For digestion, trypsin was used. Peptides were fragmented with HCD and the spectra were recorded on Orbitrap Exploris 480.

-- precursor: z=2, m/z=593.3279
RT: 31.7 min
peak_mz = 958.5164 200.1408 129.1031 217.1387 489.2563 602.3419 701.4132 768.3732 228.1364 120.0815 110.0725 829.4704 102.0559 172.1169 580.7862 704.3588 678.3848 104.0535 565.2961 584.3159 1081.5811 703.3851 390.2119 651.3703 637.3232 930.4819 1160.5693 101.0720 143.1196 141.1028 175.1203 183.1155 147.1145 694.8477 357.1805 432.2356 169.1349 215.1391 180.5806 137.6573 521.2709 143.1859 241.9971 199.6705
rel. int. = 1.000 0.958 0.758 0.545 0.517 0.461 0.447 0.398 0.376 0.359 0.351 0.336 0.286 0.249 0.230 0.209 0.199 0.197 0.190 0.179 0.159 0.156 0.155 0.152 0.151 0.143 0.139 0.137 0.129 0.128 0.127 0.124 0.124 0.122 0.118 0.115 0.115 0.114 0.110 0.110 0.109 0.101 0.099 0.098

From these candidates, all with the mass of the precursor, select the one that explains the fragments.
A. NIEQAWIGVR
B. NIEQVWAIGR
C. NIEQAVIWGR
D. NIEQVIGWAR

D (NIEQVIGWAR). Matched b and y ions by option: 6 for A, 7 for B, 6 for C and 9 for D.

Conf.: very high, 99%
Peak identities: {"101.0720": "Imm-Q", "102.0559": "Imm-E", "175.1203": "y1", "200.1408": "a2", "228.1364": "b2", "357.1805": "b3", "432.2356": "y3", "489.2563": "y4", "584.3159": "parent-18^2", "602.3419": "y5", "701.4132": "y6", "829.4704": "y7", "958.5164": "y8"}